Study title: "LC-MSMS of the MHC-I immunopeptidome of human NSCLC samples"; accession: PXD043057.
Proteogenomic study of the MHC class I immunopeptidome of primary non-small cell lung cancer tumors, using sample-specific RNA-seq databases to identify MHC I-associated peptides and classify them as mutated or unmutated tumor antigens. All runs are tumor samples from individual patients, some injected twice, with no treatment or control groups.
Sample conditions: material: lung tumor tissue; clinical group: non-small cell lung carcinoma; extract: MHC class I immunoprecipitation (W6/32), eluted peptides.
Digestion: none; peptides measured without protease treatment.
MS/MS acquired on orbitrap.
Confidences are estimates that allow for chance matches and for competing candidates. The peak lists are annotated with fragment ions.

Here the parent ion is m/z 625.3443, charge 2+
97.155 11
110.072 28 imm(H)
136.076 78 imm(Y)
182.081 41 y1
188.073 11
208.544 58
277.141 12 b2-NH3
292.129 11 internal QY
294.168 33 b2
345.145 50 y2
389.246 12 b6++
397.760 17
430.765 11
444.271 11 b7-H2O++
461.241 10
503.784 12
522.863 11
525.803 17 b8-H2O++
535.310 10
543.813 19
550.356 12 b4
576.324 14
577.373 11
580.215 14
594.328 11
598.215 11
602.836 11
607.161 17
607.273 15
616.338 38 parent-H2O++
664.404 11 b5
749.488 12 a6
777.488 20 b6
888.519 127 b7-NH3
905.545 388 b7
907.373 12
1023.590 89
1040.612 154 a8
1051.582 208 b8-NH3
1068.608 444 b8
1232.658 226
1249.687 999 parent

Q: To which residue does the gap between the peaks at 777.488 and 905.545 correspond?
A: Here the gap is 128.057, a match for glutamine (Q) with its residue mass of 128.059.

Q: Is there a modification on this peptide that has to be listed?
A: No reportable modification.

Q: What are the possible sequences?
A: HRKKNLQYY
Conf.: 0.99

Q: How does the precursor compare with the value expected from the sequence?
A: That is an error of +1.0 ppm, since the calculated m/z is 625.3436.

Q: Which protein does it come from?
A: GTP-binding nuclear protein Ran (RAN, P62826), residues 139 to 147.

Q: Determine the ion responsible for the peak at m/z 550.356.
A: The peak at m/z 550.356 belongs to b4, i.e. the first 4 residues (HRKK), charge 1+.